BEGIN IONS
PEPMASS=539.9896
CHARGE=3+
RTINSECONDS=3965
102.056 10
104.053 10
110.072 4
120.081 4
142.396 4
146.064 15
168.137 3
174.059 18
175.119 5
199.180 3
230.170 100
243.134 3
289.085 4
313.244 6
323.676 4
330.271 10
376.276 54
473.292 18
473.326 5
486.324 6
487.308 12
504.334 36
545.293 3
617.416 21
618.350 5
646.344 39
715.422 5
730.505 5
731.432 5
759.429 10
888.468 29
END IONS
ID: (ac)-MDK(tmt)LELIQK(tmt)
ID confidence: 99%
Formula: C67[13C]8H130N14[15N]2O20S
Theoretical neutral mass: 1616.9577 Da
Mass error: -6.6 ppm
Explained intensity: 89%
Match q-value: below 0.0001
Protein: Tyrosine 3-monooxygenase/tryptophan 5-monooxygenase activation protein, theta polypeptide a (ywhaqa, Q7ZUM0)
Position in protein: 1-9
Neutral mass: 1616.947 Da
Residues the ladder does not order: none
What each peak is:
102.056	E immonium
104.053	M immonium
146.064	a1
174.059	b1
230.170	cleaved tag
243.134	internal-LE
289.085	b2
323.676	b3^2+
376.276	y1
473.292	internal-DK(tmt)
486.324	y2-H2O
487.308	y2-NH3
504.334	y2
617.416	y3
618.350	a3
646.344	b3
715.422	internal-DK(tmt)LE
730.505	y4
731.432	a4
759.429	b4
888.468	b5

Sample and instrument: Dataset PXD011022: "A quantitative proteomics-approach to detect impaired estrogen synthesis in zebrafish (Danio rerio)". This one is from Danio rerio. Sample conditions: material: testis; time: 21 days exposure. Enzymatic digestion was performed using trypsin. Data acquired on Q Exactive.